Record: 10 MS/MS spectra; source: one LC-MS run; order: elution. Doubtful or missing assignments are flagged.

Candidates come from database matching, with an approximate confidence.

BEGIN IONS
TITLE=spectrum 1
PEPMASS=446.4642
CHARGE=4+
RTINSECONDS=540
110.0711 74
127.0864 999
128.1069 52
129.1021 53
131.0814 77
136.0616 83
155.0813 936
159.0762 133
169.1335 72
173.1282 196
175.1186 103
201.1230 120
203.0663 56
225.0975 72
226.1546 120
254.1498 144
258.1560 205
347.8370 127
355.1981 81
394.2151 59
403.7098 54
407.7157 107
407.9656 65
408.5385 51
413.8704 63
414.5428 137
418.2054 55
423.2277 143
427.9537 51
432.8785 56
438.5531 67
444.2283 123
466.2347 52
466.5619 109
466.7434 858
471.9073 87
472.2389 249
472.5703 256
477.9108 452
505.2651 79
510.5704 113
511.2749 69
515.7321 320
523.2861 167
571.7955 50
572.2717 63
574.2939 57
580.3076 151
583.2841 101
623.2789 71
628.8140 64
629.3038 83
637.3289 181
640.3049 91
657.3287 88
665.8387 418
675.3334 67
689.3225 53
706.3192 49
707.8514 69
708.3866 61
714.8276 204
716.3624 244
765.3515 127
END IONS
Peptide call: GPVTGNNISHAHNKT(ph)R - high, 99%
Modified residues: phosphorylation on T15 | Share of listed intensity explained: 67%
Peak identities: [(110.0711, "imm H"), (127.0864, "a2"), (131.0814, "internal TG-28"), (155.0813, "b2"), (159.0762, "internal TG"), (173.1282, "internal VT-28"), (175.1186, "y1"), (201.1230, "internal VT"), (225.0975, "internal SH"), (226.1546, "a3"), (254.1498, "b3"), (258.1560, "y2-98"), (355.1981, "b4"), (423.2277, "y7-98(2+)"), (466.7434, "y8-98(2+)"), (510.5704, "y13(3+)"), (515.7321, "y8(2+)"), (523.2861, "y9-98(2+)"), (572.2717, "y9(2+)"), (580.3076, "y10-98(2+)"), (583.2841, "internal PVTGNN"), (623.2789, "b7-17"), (637.3289, "y11-98(2+)"), (640.3049, "b7"), (665.8387, "y12-98(2+)"), (706.3192, "y12-17(2+)"), (708.3866, "y6-98"), (714.8276, "y12(2+)"), (716.3624, "y13-98(2+)"), (765.3515, "y13(2+)")]

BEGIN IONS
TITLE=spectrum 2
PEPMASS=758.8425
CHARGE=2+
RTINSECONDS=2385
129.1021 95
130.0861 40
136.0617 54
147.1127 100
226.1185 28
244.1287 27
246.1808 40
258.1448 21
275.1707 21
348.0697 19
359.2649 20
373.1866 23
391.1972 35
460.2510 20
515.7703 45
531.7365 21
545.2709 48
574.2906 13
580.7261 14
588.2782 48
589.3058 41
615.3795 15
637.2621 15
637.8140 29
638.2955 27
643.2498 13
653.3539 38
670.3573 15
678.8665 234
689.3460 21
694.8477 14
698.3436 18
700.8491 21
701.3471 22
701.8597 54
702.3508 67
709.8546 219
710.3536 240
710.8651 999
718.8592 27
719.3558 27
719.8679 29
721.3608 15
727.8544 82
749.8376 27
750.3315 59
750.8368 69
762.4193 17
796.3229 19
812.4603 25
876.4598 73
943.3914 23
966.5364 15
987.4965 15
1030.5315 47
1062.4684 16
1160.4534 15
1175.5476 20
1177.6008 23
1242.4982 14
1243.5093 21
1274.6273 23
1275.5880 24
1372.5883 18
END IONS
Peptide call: (ac)-SRSET(ph)LFNNAQK - medium, 75% or (ac)-S(ph)RSETLFNNAQK - very low, 10% or (ac)-SRS(ph)ETLFNNAQK - very low, 10%
Too few site-determining ions to place the modification firmly.
Peak identities under the best match: [(129.1021, "y1-18"), (130.0861, "y1-17"), (147.1127, "y1"), (258.1448, "y2-17"), (275.1707, "y2"), (373.1866, "b3"), (460.2510, "y4"), (574.2906, "y5"), (698.3436, "b6-98"), (709.8546, "prec-98(2+)"), (710.3536, "prec-98(2+)+i"), (721.3608, "y6"), (749.8376, "prec-18(2+)"), (750.3315, "prec-17(2+)"), (750.8368, "prec-17(2+)+i"), (796.3229, "b6"), (943.3914, "b7")]

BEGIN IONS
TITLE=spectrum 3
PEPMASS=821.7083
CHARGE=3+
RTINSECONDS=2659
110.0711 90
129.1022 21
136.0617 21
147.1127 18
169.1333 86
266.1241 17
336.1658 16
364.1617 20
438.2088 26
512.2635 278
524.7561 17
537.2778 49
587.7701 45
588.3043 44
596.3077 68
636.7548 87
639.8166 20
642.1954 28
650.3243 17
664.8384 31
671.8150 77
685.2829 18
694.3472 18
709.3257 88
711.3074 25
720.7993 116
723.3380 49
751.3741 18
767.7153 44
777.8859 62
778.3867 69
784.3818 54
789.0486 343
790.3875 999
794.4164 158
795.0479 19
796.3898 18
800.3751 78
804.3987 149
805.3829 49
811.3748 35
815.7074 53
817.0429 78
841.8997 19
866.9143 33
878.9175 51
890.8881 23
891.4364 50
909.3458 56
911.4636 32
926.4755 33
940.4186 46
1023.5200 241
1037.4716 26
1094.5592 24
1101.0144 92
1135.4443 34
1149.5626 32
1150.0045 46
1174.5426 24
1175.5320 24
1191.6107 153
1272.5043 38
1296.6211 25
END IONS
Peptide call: (ac)-M(ox)RT(ph)DAPVPEHPAPPSSPASPQR - fairly high, 90%
Modified residues: acetylation on the N-terminus, oxidation on M1 and phosphorylation on T3 | Share of listed intensity explained: 45%
Peak identities: [(110.0711, "imm H"), (364.1617, "internal PEH"), (512.2635, "y10(2+)"), (587.7701, "b10-98(2+)"), (596.3077, "y12(2+)"), (636.7548, "b10(2+)"), (642.1954, "b4"), (664.8384, "y13(2+)"), (671.8150, "b12-98(2+)"), (685.2829, "b11(2+)"), (720.7993, "b12(2+)"), (777.8859, "y15(2+)"), (778.3867, "y15(2+)+i"), (789.0486, "prec-98(3+)"), (800.3751, "prec-64(3+)"), (811.3748, "b7-98"), (815.7074, "prec-18(3+)"), (909.3458, "b7"), (911.4636, "y18(2+)"), (926.4755, "y9"), (1023.5200, "y10"), (1037.4716, "b9-98"), (1094.5592, "y11"), (1135.4443, "b9"), (1191.6107, "y12"), (1272.5043, "b10")]

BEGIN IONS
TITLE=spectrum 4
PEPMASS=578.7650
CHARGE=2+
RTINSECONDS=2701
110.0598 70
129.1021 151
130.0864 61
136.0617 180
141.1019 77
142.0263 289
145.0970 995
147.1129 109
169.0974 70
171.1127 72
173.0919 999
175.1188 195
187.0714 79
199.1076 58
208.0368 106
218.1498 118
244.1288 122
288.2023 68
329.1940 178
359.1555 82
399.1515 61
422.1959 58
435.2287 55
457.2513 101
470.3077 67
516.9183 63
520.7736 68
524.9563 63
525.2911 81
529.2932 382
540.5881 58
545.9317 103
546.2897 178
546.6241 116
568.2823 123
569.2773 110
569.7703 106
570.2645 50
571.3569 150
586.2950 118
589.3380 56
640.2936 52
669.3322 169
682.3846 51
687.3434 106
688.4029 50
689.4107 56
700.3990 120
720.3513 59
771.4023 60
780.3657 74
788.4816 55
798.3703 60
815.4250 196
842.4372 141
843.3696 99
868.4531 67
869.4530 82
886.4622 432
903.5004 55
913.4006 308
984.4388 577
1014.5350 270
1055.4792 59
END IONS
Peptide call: TAADETS(ph)LLR - high, 98%
Modified residues: phosphorylation on S7 | Share of listed intensity explained: 52%
Peak identities: [(145.0970, "a2"), (173.0919, "b2"), (175.1188, "y1"), (187.0714, "internal AD"), (244.1288, "b3"), (288.2023, "y2"), (359.1555, "b4"), (470.3077, "y4-98"), (568.2823, "y4"), (571.3569, "y5-98"), (669.3322, "y5"), (700.3990, "y6-98"), (780.3657, "y6-18"), (798.3703, "y6"), (815.4250, "y7-98"), (886.4622, "y8-98"), (913.4006, "y7"), (984.4388, "y8"), (1055.4792, "y9")]

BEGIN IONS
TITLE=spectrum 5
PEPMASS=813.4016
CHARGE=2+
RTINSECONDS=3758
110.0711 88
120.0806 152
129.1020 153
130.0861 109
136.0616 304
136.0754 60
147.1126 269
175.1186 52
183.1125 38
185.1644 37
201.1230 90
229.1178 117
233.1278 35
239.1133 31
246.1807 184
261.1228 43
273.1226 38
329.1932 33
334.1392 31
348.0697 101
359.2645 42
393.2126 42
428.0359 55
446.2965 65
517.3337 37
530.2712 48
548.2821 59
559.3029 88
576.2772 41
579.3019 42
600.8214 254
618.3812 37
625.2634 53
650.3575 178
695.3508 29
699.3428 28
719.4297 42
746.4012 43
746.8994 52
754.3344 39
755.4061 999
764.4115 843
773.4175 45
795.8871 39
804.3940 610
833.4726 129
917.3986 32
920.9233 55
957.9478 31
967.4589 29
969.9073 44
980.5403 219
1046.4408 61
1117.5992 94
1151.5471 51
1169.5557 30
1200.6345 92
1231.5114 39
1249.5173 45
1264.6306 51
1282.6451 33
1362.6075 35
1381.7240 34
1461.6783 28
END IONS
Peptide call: EVVT(ph)HFNTTASLVK - high, 99%
Modified residues: phosphorylation on T4 | Share of listed intensity explained: 61%
Peak identities: [(110.0711, "imm H"), (120.0806, "imm F"), (129.1020, "y1-18"), (130.0861, "y1-17"), (147.1126, "y1"), (201.1230, "a2"), (229.1178, "b2"), (246.1807, "y2"), (359.2645, "y3"), (446.2965, "y4"), (517.3337, "y5"), (548.2821, "b5-98"), (559.3029, "y10(2+)"), (600.8214, "y11-98(2+)"), (618.3812, "y6"), (625.2634, "b11-18(2+)"), (650.3575, "y12-98(2+)"), (695.3508, "b6-98"), (699.3428, "y12(2+)"), (719.4297, "y7"), (764.4115, "prec-98(2+)"), (804.3940, "prec-18(2+)"), (833.4726, "y8"), (980.5403, "y9"), (1117.5992, "y10"), (1169.5557, "b11-98"), (1200.6345, "y11-98"), (1249.5173, "b11-18"), (1282.6451, "b12-98"), (1362.6075, "b12-18"), (1461.6783, "b13-18")]

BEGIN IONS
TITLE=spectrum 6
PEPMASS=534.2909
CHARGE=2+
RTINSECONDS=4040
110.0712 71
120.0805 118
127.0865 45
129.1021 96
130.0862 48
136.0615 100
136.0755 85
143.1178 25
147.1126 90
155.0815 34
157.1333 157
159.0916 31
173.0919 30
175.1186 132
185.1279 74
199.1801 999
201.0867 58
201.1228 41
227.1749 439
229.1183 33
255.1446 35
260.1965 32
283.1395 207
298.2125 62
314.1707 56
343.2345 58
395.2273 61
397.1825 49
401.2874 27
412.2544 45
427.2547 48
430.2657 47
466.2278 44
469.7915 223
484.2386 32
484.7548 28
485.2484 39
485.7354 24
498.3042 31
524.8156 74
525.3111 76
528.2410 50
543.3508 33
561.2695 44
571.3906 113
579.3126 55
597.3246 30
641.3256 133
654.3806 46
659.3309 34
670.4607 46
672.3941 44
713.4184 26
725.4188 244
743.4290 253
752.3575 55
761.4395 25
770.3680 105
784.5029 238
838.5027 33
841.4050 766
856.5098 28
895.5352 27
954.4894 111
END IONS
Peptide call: LLAELST(ph)IK - fairly high, 85% or LLAELS(ph)TIK - very low, 15%
Too few site-determining ions to place the modification firmly.
Modified residues: phosphorylation on T7 | Share of listed intensity explained: 60%
Peak identities under the best match: [(129.1021, "y1-18"), (130.0862, "y1-17"), (147.1126, "y1"), (157.1333, "internal LA-28"), (173.0919, "internal AE-28"), (185.1279, "internal LA"), (199.1801, "a2"), (201.0867, "internal AE"), (201.1228, "internal LS"), (227.1749, "b2"), (260.1965, "y2"), (298.2125, "b3"), (314.1707, "internal LAE"), (343.2345, "y3-98"), (427.2547, "b4"), (430.2657, "y4-98"), (528.2410, "y4"), (543.3508, "y5-98"), (641.3256, "y5"), (672.3941, "y6-98"), (743.4290, "y7-98"), (752.3575, "y6-18"), (770.3680, "y6"), (841.4050, "y7"), (856.5098, "y8-98"), (954.4894, "y8")]

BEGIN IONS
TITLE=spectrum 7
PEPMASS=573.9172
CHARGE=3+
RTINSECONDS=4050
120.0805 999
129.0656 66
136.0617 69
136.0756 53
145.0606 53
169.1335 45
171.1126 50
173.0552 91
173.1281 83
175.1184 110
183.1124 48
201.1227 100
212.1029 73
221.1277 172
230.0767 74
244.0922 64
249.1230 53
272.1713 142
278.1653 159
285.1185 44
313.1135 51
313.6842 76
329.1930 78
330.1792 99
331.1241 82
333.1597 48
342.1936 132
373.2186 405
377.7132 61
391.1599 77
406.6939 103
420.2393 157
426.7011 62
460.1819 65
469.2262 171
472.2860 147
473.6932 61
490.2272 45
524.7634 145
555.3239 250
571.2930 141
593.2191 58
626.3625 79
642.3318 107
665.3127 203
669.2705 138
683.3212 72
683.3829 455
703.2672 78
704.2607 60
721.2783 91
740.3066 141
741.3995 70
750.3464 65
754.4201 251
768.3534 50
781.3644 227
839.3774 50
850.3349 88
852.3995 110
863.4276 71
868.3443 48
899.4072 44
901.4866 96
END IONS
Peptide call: DGGTFDQFAGAT(ph)VTPR - high, 99%
Modified residues: phosphorylation on T12 | Share of listed intensity explained: 68%
Peak identities: [(120.0805, "imm F"), (129.0656, "internal AG"), (145.0606, "a2"), (173.0552, "b2"), (173.1281, "internal VT-28"), (175.1184, "y1"), (183.1124, "internal VT-18"), (201.1227, "internal VT"), (221.1277, "internal TF-28"), (230.0767, "b3"), (244.0922, "internal DQ"), (249.1230, "internal TF"), (272.1713, "y2"), (278.1653, "y5-98(2+)"), (313.1135, "b4-18"), (313.6842, "y6-98(2+)"), (331.1241, "b4"), (342.1936, "y7-98(2+)"), (373.2186, "y3"), (377.7132, "y8-98(2+)"), (391.1599, "internal FDQ"), (426.7011, "y8(2+)"), (460.1819, "b5-18"), (472.2860, "y4"), (555.3239, "y5-98"), (593.2191, "b6"), (626.3625, "y6-98"), (683.3829, "y7-98"), (703.2672, "b7-18"), (721.2783, "b7"), (754.4201, "y8-98"), (781.3644, "y7"), (850.3349, "b8-18"), (852.3995, "y8"), (868.3443, "b8"), (901.4866, "y9-98")]

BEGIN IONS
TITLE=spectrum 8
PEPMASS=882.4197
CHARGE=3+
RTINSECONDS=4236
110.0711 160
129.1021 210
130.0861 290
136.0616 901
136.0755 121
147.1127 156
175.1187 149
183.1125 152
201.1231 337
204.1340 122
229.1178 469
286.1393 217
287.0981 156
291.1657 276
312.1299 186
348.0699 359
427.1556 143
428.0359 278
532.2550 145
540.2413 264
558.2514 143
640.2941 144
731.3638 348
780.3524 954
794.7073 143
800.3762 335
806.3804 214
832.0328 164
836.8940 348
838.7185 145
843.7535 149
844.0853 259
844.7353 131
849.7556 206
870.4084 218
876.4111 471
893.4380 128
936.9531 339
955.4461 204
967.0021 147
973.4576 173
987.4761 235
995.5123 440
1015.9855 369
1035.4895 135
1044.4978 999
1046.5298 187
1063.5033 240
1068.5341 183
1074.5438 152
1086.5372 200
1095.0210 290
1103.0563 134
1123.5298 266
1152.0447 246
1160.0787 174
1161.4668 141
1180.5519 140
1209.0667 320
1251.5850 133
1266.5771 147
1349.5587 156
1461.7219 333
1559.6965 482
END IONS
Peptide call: LDGGGGTGGTSILPITSPS(ph)KEGYESGK - fairly high, 95%
Modified residues: phosphorylation on S19 | Share of listed intensity explained: 75%
Peak identities: [(129.1021, "y1-18"), (130.0861, "y1-17"), (136.0755, "imm Y"), (147.1127, "y1"), (201.1231, "a2"), (204.1340, "y2"), (229.1178, "b2"), (286.1393, "b3"), (287.0981, "internal DGGG"), (291.1657, "y3"), (532.2550, "y10-98(2+)"), (540.2413, "b7-18"), (558.2514, "b7"), (640.2941, "y6"), (731.3638, "y14-98(2+)"), (780.3524, "y14(2+)"), (806.3804, "y25(3+)"), (836.8940, "y15(2+)"), (849.7556, "prec-98(3+)"), (876.4111, "prec-18(3+)"), (893.4380, "y16(2+)"), (936.9531, "y17(2+)"), (955.4461, "b12-18"), (967.0021, "y19-98(2+)"), (973.4576, "b12"), (987.4761, "y18(2+)"), (995.5123, "y20-98(2+)"), (1015.9855, "y19(2+)"), (1035.4895, "y20-18(2+)"), (1044.4978, "y20(2+)"), (1063.5033, "y10-98"), (1068.5341, "b13-18"), (1074.5438, "y22-98(2+)"), (1086.5372, "b13"), (1095.0210, "y21(2+)"), (1103.0563, "y23-98(2+)"), (1123.5298, "y22(2+)"), (1152.0447, "y23(2+)"), (1160.0787, "y25-98(2+)"), (1180.5519, "y24(2+)"), (1209.0667, "y25(2+)"), (1251.5850, "y12-98"), (1266.5771, "y26(2+)"), (1349.5587, "y12"), (1461.7219, "y14-98"), (1559.6965, "y14")]

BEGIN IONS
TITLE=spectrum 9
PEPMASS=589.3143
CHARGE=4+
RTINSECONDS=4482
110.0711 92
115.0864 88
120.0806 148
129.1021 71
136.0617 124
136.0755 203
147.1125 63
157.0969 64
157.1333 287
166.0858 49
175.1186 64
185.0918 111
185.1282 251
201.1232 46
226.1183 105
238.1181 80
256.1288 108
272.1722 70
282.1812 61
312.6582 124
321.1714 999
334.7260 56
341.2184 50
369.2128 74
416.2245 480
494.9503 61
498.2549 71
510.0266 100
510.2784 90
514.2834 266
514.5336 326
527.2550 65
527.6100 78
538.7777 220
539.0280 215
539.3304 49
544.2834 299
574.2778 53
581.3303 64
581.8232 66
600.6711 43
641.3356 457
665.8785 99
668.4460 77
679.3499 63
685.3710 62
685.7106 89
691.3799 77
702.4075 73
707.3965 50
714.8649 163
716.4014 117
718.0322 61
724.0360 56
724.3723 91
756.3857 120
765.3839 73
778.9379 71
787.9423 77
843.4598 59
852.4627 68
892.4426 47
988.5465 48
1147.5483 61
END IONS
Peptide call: LAPSALEATQIRPLAT(ph)PQGSPR - fairly high, 90% or LAPSALEAT(ph)QIRPLATPQGSPR - very low, 10%
Too few site-determining ions to place the modification firmly.
Modified residues: phosphorylation on T16 | Share of listed intensity explained: 53%
Peak identities under the best match: [(157.0969, "internal PS-28"), (157.1333, "a2"), (175.1186, "y1"), (185.0918, "internal PS"), (185.1282, "b2"), (226.1183, "internal PQ"), (238.1181, "internal APS-18"), (256.1288, "internal APS"), (272.1722, "y2"), (282.1812, "b3"), (312.6582, "y6-17(2+)"), (321.1714, "y6(2+)"), (341.2184, "a4"), (369.2128, "b4"), (416.2245, "y4"), (498.2549, "internal PSALE"), (527.2550, "y5-17"), (544.2834, "y5"), (581.3303, "y11-98(2+)"), (641.3356, "y6"), (665.8785, "b13-18(2+)"), (724.0360, "y20(3+)"), (724.3723, "y7-98"), (787.9423, "y15-98(2+)"), (852.4627, "y16-98(2+)"), (892.4426, "y16-18(2+)")]

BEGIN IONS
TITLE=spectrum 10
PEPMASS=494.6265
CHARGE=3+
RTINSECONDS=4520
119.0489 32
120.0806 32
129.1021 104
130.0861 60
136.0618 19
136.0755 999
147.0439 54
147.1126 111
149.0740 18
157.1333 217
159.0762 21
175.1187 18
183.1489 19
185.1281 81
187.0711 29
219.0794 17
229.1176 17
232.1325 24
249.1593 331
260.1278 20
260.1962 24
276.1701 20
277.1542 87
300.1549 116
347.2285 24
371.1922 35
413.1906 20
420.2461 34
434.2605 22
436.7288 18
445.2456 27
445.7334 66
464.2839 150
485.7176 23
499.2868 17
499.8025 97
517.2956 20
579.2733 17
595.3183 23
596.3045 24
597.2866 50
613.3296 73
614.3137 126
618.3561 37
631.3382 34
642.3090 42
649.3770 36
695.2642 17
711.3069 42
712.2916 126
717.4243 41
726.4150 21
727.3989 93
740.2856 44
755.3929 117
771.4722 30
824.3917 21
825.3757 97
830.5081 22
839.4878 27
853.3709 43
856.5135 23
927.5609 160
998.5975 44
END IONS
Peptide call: ALDAIAPLVEVKSR - high, 99%
Modified residues: none | Share of listed intensity explained: 24%
Peak identities: [(157.1333, "a2"), (175.1187, "y1"), (185.1281, "b2"), (300.1549, "b3"), (371.1922, "b4"), (464.2839, "y8(2+)"), (499.8025, "y9(2+)"), (618.3561, "y5"), (649.3770, "y12(2+)"), (717.4243, "y6"), (830.5081, "y7"), (927.5609, "y8"), (998.5975, "y9")]

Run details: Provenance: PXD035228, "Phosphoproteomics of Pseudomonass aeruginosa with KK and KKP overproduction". Sample organism: Pseudomonas aeruginosa PAO1. Conditions of this sample: strain: PAO1; genotype: overexpression of pfkA-pfkB-pfpC (KKP) from pHERD20T; treatment: L-arabinose induction; medium: LB with ampicillin. Protease for the digest: trypsin. Note that the data were acquired on Q Exactive HF with HCD fragmentation.